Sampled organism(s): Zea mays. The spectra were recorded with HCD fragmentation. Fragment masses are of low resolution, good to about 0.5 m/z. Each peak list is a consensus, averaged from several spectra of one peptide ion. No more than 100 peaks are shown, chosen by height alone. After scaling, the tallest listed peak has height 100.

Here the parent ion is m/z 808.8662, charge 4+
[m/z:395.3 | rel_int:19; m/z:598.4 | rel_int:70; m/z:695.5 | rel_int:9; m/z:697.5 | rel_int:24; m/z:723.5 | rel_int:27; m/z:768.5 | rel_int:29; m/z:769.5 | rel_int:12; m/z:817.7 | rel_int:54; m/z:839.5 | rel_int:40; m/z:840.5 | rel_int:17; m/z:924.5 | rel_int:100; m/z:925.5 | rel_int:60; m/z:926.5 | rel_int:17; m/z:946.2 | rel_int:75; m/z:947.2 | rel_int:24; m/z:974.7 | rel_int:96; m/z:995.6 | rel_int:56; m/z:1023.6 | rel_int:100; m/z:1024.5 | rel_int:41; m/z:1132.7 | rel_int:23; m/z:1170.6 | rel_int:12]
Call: HFQFYSGGVFDGPC[+57.0215]GSELDHGVAAVGYGSSK (strong)
Calculated mass: 3231.4356 Da
Explained peaks:
m/z 924.5: b(8)
m/z 1023.6: b(9)
m/z 974.7: y(20)++
m/z 946.2: y(19)++
m/z 598.4: y(6)
m/z 925.5: b(8) M+1
m/z 995.6: y(11)
m/z 817.7: y(17)++
m/z 1024.5: b(9) M+1
m/z 839.5: y(9)
m/z 768.5: y(8)
m/z 723.5: b(5)
m/z 697.5: y(7)
m/z 1132.7: y(12)
m/z 395.3: b(3)-H2O
m/z 840.5: y(9) M+1
m/z 769.5: y(8) M+1
m/z 1170.6: b(10)
m/z 695.5: a(5)